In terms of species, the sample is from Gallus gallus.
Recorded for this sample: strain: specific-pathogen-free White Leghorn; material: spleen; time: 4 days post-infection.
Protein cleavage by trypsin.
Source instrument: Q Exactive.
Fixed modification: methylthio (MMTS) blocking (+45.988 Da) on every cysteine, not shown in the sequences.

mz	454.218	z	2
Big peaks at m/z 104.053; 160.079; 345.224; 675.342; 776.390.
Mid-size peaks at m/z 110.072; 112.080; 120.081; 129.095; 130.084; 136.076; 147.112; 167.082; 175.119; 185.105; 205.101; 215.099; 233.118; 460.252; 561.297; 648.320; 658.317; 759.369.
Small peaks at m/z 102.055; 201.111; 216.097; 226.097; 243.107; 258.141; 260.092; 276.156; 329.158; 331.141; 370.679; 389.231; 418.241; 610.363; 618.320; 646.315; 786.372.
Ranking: {"MTNTDLGR": 0.99}
Theoretical neutral mass: 906.4229 Da; Matched intensity: 51%; Precursor neutral mass: 906.421 Da
Peak identities: 104.053 [imm. M], 175.119 [y1], 205.101 [a2], 216.097 [internal TN], 345.224 [y3], 460.252 [y4], 561.297 [y5], 658.317 [y6-NH3], 675.342 [y6], 759.369 [y7-NH3], 776.390 [y7]